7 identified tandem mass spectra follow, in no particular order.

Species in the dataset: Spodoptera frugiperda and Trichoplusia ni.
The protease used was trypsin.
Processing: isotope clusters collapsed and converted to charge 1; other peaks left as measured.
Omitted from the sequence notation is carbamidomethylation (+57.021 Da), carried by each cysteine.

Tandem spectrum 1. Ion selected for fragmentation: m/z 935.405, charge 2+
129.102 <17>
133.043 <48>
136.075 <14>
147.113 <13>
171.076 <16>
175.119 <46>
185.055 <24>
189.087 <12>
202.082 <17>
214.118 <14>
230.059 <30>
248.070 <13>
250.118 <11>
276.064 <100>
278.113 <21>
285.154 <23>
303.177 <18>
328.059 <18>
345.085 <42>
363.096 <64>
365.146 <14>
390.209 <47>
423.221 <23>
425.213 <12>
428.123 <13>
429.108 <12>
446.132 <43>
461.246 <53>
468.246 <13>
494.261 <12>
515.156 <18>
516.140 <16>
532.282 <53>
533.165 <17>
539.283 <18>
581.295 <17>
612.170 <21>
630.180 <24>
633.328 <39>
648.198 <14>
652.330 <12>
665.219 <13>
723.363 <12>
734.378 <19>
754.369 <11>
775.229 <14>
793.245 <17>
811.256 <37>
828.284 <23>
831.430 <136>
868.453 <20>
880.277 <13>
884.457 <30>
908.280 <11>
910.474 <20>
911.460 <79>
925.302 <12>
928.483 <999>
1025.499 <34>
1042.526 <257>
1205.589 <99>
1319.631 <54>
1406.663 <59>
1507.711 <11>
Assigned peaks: 175.12 [y1+ +R]; 303.18 [y2+ +Q]; 390.21 [y3+ +S]; 461.25 [y4+ +A]; 532.28 [y5+ +A]; 633.33 [y6+ +T]; 734.38 [y7+ +T]; 831.43 [y8+ +P]; 928.48 [y9+ +P]; 1042.53 [y10+ +N]; 1205.59 [y11+ +Y]; 1319.63 [y12+ +N]; 1406.66 [y13+ +S]; 1507.71 [y14+ +T]; 276.06 [b2+ +CD]; 363.10 [b3+ +S]; 665.22 [b6+ +TSN]; 828.28 [b7+ +Y]; 910.47 [y9-H2O+]; 911.46 [y9-NH3+]; 1025.50 [y10-NH3+]; 345.09 [b3-H2O+]; 446.13 [b4-H2O+]; 533.17 [b5-H2O+]; 648.20 [b6-NH3+]; 811.26 [b7-NH3+]; 925.30 [b8-NH3+]; 133.04 [a1+]; 248.07 [a2+]; 171.08 [int. ST-H2O]; 189.09 [int. ST]; 202.08 [int. SN]; 250.12 [int. NY-CO]; 278.11 [int. NY]; 365.15 [int. SNY]; 468.25 [int. PPTTA]; 539.28 [int. PPTTAA]; 136.08 [immonium Y]
Candidate: CDSTSNYNPPTTAASQR
Assignment confidence: 99%
Modifications: only the fixed ones
Molecular formula: C74H116N24O31S
Share of listed intensity explained: 85%
Bonds covered: 15 of 16

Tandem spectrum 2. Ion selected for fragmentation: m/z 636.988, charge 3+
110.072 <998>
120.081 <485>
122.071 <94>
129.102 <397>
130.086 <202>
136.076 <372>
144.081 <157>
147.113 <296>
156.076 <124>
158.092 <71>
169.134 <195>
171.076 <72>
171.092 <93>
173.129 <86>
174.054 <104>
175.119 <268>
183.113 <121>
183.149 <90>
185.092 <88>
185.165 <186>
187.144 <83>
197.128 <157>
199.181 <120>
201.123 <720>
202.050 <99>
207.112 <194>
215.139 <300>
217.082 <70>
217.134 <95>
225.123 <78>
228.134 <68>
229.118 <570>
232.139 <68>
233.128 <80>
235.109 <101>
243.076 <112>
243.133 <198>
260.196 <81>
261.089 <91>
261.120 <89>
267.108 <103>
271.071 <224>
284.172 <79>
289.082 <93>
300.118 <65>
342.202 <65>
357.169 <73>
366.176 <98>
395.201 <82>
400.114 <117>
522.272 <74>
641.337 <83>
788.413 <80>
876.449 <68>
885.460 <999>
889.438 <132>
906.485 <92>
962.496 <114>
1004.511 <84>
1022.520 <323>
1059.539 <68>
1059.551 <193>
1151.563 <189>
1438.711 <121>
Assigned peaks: 175.12 [y1+ +R]; 232.14 [y2+ +G]; 395.20 [y3+ +Y]; 641.34 [y5+ +FV]; 788.41 [y6+ +F]; 885.46 [y7+ +P]; 1022.52 [y8+ +H]; 1151.56 [y9+ +E]; 1438.71 [y12+ +STV]; 229.12 [b2+ +VE]; 342.20 [b3+ +L]; 158.09 [y1-NH3+]; 201.12 [a2+]; 215.14 [int. EL-CO]; 217.08 [int. ES]; 225.12 [int. EL-H2O]; 243.13 [int. EL]; 267.11 [int. EH]; 366.18 [int. VEH]; 110.07 [immonium H]; 120.08 [immonium F]; 136.08 [immonium Y]
Candidate: VELESTVEHPFFVYGR
Assignment confidence: 99%
Modifications: none
Molecular formula: C89H129N21O26
Share of listed intensity explained: 55%
Bonds covered: 11 of 15

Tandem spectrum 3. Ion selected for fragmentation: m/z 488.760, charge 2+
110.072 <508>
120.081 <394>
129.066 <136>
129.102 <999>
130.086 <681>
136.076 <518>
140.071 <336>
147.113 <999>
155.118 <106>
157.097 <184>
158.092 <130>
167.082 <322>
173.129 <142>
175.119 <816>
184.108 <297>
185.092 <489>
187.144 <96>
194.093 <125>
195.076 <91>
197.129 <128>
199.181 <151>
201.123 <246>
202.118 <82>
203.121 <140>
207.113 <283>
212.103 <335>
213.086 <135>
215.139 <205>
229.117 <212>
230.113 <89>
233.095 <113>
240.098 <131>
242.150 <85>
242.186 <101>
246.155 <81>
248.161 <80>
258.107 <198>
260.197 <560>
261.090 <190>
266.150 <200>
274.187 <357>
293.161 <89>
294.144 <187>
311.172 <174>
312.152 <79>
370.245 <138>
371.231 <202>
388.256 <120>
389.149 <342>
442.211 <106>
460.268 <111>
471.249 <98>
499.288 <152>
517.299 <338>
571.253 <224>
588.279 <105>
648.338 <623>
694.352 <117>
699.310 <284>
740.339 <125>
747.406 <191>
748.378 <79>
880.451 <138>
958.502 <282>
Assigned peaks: 147.11 [y1+ +K]; 260.20 [y2+ +L]; 388.26 [y3+ +Q]; 517.30 [y4+ +E]; 648.34 [y5+ +M]; 747.41 [y6+ +V]; 230.11 [b2+ +QT]; 129.10 [y1-H2O+]; 130.09 [y1-NH3+]; 242.19 [y2-H2O+]; 370.25 [y3-H2O+]; 371.23 [y3-NH3+]; 499.29 [y4-H2O+]; 212.10 [b2-H2O+]; 213.09 [b2-NH3+]; 311.17 [b3-H2O+]; 312.15 [b3-NH3+]; 442.21 [b4-H2O+]; 571.25 [b5-H2O+]; 699.31 [b6-H2O+]; 202.12 [a2+]; 389.15 [int. MEQ]
Candidate: QTVMEQLK
Assignment confidence: 99%
Modifications: none
Molecular formula: C41H73N11O14S
Share of listed intensity explained: 44%
Bonds covered: 6 of 7

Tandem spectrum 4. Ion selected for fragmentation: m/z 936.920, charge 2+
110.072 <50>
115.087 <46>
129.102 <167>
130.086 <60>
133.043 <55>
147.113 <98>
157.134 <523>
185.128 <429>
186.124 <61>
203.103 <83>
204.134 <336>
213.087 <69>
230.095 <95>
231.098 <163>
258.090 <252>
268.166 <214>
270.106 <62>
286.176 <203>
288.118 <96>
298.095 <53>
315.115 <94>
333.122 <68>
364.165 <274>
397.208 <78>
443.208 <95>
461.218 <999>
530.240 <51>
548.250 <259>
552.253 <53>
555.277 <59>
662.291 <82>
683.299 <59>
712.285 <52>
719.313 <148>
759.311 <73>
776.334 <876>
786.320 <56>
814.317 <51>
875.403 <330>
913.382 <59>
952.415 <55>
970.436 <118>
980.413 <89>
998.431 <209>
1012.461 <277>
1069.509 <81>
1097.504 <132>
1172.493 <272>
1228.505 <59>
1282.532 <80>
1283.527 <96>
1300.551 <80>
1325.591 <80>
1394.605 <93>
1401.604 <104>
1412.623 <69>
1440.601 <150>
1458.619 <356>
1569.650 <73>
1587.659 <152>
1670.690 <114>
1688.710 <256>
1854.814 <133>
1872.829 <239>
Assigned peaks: 147.11 [y1+ +K]; 204.13 [y2+ +G]; 364.17 [y3+ +C]; 461.22 [y4+ +P]; 548.25 [y5+ +S]; 662.29 [y6+ +N]; 719.31 [y7+ +G]; 776.33 [y8+ +G]; 875.40 [y9+ +V]; 1012.46 [y10+ +H]; 1172.49 [y11+ +C]; 1300.55 [y12+ +Q]; 1401.60 [y13+ +T]; 1458.62 [y14+ +G]; 1587.66 [y15+ +E]; 1688.71 [y16+ +T]; 185.13 [b2+ +AL]; 286.18 [b3+ +T]; 998.43 [b9+]; 1097.50 [b10+ +V]; 1325.59 [b13+ +GGN]; 1412.62 [b14+ +S]; 129.10 [y1-H2O+]; 130.09 [y1-NH3+]; 186.12 [y2-H2O+]; 443.21 [y4-H2O+]; 530.24 [y5-H2O+]; 759.31 [y8-NH3+]; 1282.53 [y12-H2O+]; 1283.53 [y12-NH3+]; 1440.60 [y14-H2O+]; 1569.65 [y15-H2O+]; 1670.69 [y16-H2O+]; 268.17 [b3-H2O+]; 397.21 [b4-H2O+]; 555.28 [b6-H2O+]; 1394.61 [b14-H2O+]; 157.13 [a2+]; 970.44 [a9+]; 1069.51 [a10+]; 1872.83 [prec+]; 203.10 [int. TE-CO]; 213.09 [int. TE-H2O]; 230.10 [int. PC-CO]; 231.10 [int. TE]; 258.09 [int. PC]; 270.11 [int. TEG-H2O]; 288.12 [int. TEG]; 298.10 [int. CH]; 315.12 [int. PCG]; 110.07 [immonium H]; 133.04 [immonium C(cam)]
Candidate: ALTEGTQCHVGGNSPCGK
Assignment confidence: 99%
Modifications: only the fixed ones
Molecular formula: C74H121N25O28S2
Share of listed intensity explained: 92%
Bonds covered: 16 of 17

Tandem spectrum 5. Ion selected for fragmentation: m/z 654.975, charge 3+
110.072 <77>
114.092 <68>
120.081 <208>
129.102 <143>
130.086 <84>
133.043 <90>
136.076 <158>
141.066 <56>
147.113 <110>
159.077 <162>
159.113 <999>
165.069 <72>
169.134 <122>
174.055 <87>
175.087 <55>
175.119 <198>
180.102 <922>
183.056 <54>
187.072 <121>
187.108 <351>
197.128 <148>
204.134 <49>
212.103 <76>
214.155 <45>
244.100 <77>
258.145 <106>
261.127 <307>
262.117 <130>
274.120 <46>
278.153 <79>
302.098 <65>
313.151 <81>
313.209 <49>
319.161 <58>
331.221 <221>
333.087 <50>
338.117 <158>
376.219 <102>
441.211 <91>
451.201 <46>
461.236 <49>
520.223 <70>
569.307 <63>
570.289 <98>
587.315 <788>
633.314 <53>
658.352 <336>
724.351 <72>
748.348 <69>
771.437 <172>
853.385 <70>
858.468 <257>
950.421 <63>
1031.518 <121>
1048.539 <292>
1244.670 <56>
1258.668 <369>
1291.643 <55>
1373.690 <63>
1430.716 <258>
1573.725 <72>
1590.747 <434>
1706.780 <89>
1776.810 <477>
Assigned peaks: 175.12 [y1+ +R]; 331.22 [y2+ +R]; 1258.67 [y10+]; 1373.69 [y11+ +D]; 1430.72 [y12+ +G]; 1590.75 [y13+ +C]; 853.39 [y14++ +D]; 1776.81 [y15+ +A]; 187.11 [b2+ +SV]; 258.15 [b3+ +A]; 313.21 [y2-H2O+]; 1573.73 [y13-NH3+]; 159.11 [a2+]; 333.09 [int. DCG]; 133.04 [immonium C(cam)]
Candidate: SVADCGDCINNLVVDRR
Assignment confidence: 99%
Modifications: only the fixed ones
Molecular formula: C77H131N27O29S2
Share of listed intensity explained: 36%
Bonds covered: 8 of 16

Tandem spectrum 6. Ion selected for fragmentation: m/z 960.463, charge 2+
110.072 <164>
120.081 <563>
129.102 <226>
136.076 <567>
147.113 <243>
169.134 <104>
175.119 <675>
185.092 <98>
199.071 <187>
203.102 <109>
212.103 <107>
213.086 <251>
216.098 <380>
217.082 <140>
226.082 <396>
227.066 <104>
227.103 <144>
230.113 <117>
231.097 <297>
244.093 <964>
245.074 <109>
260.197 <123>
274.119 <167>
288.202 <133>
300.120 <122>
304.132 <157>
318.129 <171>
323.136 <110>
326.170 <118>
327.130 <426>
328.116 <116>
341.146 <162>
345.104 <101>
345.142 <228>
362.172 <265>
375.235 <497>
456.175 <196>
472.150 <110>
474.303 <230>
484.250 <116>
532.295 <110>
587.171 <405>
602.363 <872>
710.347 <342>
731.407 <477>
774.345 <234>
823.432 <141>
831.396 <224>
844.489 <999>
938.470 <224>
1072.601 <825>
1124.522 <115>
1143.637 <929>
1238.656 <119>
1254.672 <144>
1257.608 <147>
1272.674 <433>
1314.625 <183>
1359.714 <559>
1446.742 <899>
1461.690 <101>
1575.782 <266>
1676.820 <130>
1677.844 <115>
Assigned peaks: 175.12 [y1+ +R]; 288.20 [y2+ +L]; 375.24 [y3+ +S]; 474.30 [y4+ +V]; 602.36 [y6+ +GA]; 731.41 [y7+ +E]; 844.49 [y8+ +L]; 1072.60 [y10+ +LD]; 1143.64 [y11+ +A]; 1272.67 [y12+ +E]; 1359.71 [y13+ +S]; 1446.74 [y14+ +S]; 1575.78 [y15+ +E]; 1676.82 [y16+ +T]; 244.09 [b2+ +NE]; 345.14 [b3+ +T]; 1254.67 [y12-H2O+]; 226.08 [b2-H2O+]; 227.07 [b2-NH3+]; 327.13 [b3-H2O+]; 328.12 [b3-NH3+]; 456.18 [b4-H2O+]; 216.10 [a2+]; 199.07 [int. ES-H2O]; 203.10 [int. ET-CO]; 213.09 [int. ET-H2O]; 217.08 [int. ES]; 231.10 [int. ET]; 300.12 [int. TES-H2O]; 318.13 [int. TES]
Candidate: NETESSEALDLEGAVSLR
Assignment confidence: 99%
Modifications: none
Molecular formula: C78H130N22O34
Share of listed intensity explained: 66%
Bonds covered: 14 of 17

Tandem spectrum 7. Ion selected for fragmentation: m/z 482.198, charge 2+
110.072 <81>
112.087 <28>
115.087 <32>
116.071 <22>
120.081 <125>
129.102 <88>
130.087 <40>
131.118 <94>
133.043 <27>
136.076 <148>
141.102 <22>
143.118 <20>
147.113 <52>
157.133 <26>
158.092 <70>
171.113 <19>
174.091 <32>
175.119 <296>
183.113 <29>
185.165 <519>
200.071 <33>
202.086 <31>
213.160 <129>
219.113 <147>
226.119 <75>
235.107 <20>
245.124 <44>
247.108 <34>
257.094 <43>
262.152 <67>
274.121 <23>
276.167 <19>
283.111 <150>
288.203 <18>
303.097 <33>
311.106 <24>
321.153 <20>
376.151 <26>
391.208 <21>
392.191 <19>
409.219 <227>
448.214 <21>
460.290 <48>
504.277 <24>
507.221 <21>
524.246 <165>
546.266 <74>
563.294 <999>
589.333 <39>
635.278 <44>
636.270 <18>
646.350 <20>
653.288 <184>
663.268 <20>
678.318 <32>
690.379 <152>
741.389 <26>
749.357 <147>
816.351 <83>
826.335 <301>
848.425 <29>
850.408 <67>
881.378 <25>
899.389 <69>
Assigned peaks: 175.12 [y1+ +R]; 262.15 [y2+ +S]; 409.22 [y3+ +F]; 524.25 [y4+ +D]; 653.29 [y5+ +E]; 816.35 [y6+ +Y]; 311.11 [b2+ +M(ox)Y]; 158.09 [y1-NH3+]; 245.12 [y2-NH3+]; 391.21 [y3-H2O+]; 392.19 [y3-NH3+]; 507.22 [y4-NH3+]; 635.28 [y5-H2O+]; 247.11 [b2-CH4SO+]; 376.15 [b3-CH4SO+]; 283.11 [a2+]; 112.09 [immonium R-NH3]; 120.08 [immonium F]; 136.08 [immonium Y]
Candidate: M(ox)YEDFSR
Assignment confidence: 99%
Modifications: oxidation on M1
Molecular formula: C41H58N10O15S
Share of listed intensity explained: 32%
Bonds covered: 6 of 6